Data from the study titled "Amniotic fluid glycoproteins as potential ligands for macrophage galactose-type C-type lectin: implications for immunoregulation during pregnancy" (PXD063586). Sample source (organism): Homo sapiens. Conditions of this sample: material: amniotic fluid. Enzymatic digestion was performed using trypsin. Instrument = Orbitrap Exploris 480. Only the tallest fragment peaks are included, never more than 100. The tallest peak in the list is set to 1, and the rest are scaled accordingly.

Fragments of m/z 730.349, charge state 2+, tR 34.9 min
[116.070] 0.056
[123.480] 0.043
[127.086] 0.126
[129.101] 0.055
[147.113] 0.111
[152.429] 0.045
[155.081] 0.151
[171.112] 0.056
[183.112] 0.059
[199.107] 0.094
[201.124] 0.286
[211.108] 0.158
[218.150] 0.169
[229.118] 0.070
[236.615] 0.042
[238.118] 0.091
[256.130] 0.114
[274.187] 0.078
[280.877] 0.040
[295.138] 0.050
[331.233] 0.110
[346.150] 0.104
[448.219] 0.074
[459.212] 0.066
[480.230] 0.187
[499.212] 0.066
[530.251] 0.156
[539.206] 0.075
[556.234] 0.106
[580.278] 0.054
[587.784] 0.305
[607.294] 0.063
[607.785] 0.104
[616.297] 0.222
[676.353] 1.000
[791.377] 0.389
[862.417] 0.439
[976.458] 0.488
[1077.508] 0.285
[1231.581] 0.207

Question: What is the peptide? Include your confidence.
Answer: EVGPTNADPVC(+45.99)LAK
Confidence in the match: 0.99

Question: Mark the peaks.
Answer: 127.09: internal GP-CO | 129.10: y1-H2O | 147.11: y1 | 155.08: internal GP | 171.11: internal PT-CO | 199.11: internal PT | 201.12: a2 | 211.11: b2-H2O | 218.15: y2 | 229.12: b2 | 238.12: internal GPT-H2O | 256.13: internal GPT | 331.23: y3 | 459.21: internal PVC(+45.99)L | 480.23: y4 | 499.21: internal PTNAD | 530.25: y10-H2O²⁺ | 580.28: b6-H2O | 587.78: y11²⁺ | 607.29: y12-H2O²⁺ | 607.79: y12-NH3²⁺ | 616.30: y12²⁺ | 676.35: y6 | 791.38: y7 | 862.42: y8 | 976.46: y9 | 1077.51: y10 | 1231.58: y12

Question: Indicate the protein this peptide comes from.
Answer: Ceruloplasmin (CP, P00450), residues 524 to 537.

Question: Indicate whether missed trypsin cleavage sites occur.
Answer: No missed sites.

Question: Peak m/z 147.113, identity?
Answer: mz=147.113; ion=y1; description=the last residue (K), charge 1+